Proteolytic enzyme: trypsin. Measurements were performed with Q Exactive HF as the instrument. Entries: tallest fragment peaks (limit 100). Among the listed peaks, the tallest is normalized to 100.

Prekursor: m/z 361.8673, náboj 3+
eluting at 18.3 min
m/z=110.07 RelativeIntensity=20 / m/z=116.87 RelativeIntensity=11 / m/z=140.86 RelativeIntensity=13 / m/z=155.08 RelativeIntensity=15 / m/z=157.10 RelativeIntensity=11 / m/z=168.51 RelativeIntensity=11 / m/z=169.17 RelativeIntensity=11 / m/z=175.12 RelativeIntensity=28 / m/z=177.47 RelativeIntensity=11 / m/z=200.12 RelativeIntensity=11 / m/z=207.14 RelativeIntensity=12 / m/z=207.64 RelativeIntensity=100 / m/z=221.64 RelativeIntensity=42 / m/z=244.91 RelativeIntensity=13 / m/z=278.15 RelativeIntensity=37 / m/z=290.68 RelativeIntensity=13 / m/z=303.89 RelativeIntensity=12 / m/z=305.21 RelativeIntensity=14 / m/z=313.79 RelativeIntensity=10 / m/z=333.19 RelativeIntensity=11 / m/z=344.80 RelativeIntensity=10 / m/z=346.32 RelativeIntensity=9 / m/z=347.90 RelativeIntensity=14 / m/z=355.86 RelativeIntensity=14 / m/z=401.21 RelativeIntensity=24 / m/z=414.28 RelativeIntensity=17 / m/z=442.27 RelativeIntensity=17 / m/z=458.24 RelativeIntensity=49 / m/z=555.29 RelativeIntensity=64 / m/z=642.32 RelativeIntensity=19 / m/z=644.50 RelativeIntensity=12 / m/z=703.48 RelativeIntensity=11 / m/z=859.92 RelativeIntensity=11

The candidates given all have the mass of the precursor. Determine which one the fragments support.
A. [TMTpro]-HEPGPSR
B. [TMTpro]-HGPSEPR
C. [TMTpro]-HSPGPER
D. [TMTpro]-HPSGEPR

Choice C, [TMTpro]-HSPGPER.

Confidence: high, 98%
Ion assignments:
110.07  immonium H
155.08  internal PG
175.12  y1
221.64  b1^2
278.15  y5^2
305.21  whole tag
333.19  b4-18^2
355.86  p-18^3
401.21  y3
414.28  a1
442.27  b1
458.24  y4
555.29  y5
642.32  y6